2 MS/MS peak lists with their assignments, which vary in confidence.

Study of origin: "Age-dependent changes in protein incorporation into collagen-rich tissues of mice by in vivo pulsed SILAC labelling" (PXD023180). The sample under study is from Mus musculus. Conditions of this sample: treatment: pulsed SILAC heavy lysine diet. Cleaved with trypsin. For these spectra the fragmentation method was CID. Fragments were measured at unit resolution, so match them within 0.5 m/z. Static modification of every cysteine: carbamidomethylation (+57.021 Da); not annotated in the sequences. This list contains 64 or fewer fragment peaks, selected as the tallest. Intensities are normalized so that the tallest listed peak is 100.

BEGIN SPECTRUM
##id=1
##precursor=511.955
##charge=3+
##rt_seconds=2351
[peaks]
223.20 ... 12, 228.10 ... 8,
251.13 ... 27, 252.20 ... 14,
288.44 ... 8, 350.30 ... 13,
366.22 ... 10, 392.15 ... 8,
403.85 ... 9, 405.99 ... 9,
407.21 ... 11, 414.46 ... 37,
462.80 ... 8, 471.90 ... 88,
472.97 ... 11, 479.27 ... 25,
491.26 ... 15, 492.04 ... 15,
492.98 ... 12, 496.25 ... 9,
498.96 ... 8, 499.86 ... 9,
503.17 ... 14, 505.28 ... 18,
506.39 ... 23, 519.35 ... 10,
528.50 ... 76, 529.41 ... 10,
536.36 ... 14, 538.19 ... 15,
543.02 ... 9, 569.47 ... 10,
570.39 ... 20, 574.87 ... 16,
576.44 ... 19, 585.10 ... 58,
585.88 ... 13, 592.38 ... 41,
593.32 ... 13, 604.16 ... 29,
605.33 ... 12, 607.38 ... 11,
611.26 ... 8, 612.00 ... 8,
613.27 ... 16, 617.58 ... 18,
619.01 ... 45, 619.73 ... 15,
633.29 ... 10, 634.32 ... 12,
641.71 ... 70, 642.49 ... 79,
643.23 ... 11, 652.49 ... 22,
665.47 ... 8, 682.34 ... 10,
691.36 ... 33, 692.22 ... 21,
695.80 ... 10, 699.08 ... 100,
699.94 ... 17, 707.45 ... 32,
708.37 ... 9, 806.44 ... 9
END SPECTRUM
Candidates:
* LNHNK[Label:13C(6)]LSDAGLPSR[Label:13C(6)]	40%
Interpreted peaks: b_2 (228.10), b_7²⁺ (407.21), b_4 (479.27), y_10²⁺ (528.50), y_11²⁺ or b_11²⁺ (585.10), b_5 (613.27)

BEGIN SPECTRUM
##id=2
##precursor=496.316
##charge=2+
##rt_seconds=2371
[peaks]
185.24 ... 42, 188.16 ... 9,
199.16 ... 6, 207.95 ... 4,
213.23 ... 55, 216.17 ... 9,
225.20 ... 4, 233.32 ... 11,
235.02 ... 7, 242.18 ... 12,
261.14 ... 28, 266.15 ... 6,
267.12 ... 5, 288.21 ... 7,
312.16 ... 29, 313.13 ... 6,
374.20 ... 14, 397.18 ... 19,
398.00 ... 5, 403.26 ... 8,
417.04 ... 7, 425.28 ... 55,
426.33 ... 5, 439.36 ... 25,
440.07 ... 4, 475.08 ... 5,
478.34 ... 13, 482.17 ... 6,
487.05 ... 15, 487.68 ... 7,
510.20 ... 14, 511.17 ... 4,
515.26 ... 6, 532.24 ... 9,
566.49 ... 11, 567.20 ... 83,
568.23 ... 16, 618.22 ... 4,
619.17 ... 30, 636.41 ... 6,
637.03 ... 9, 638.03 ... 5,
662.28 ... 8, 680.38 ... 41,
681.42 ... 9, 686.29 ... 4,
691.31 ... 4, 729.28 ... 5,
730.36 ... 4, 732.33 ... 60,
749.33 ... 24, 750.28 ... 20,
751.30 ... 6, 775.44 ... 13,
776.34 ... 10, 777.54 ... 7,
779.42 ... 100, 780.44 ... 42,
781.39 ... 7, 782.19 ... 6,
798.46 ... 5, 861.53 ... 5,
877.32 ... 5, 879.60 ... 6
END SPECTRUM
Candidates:
* LVVLGSGGVGK[Label:13C(6)]	50%
* LVVIGSGGVGK[Label:13C(6)]	50%
These differ only by I and L, which have the same mass.
Interpreted peaks for the leading candidate: a_2 (185.24), b_2 (213.23), b_3 (312.16), a_4 (397.18), b_4 (425.28), b_4 iso1 (426.33), b_5 (482.17), y_6 (510.20), y_6 iso1 (511.17), y_7 (567.20), y_7 iso1 (568.23), y_8-H2O (662.28), y_8 (680.38), y_8 iso1 (681.42), y_9 (779.42), y_9 iso1 (780.44), y_10-NH3 (861.53)